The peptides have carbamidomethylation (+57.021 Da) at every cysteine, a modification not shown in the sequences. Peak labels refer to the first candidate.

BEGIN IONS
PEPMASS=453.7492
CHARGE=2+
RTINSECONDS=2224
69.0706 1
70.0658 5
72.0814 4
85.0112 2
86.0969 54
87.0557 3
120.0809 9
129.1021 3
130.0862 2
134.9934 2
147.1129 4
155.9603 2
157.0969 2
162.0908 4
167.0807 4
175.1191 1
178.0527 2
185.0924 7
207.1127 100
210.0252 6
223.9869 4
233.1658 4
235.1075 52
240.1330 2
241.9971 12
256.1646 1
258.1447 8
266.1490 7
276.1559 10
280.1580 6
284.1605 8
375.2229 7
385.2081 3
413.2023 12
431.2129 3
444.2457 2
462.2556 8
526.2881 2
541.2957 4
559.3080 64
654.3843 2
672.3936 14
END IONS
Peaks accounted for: 147.1129: y1 | 276.1559: y2 | 375.2229: y3 | 462.2556: y4 | 559.3080: y5 | 280.1580: y5++ | 672.3936: y6 | 235.1075: b2 | 129.1021: y1-H2O | 130.0862: y1-NH3 | 258.1447: y2-H2O | 444.2457: y4-H2O | 541.2957: y5-H2O | 654.3843: y6-H2O | 207.1127: a2 | 157.0969: int. PS-CO | 167.0807: int. PS-H2O | 185.0924: int. PS | 266.1490: int. PSV-H2O | 284.1605: int. PSV | 413.2023: int. PSVE | 70.0658: immonium P | 72.0814: immonium V | 86.0969: immonium L/I | 120.0809: immonium F
Top hit: SFIPSVEK 99%
Precursor mass error: -2.2 ppm
Explained intensity: 88%
Bond coverage: 6 of 7
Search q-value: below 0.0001
Organism: Frankia alni
Neutral mass: 905.484 Da
Stretches of unproven order: S1-F2

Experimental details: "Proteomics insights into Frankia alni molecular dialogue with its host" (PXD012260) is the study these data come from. The biological material was derived from Frankia alni ACN14a. Experimental condition: strain: ACN14a. enzyme=trypsin. The instrument was Q Exactive.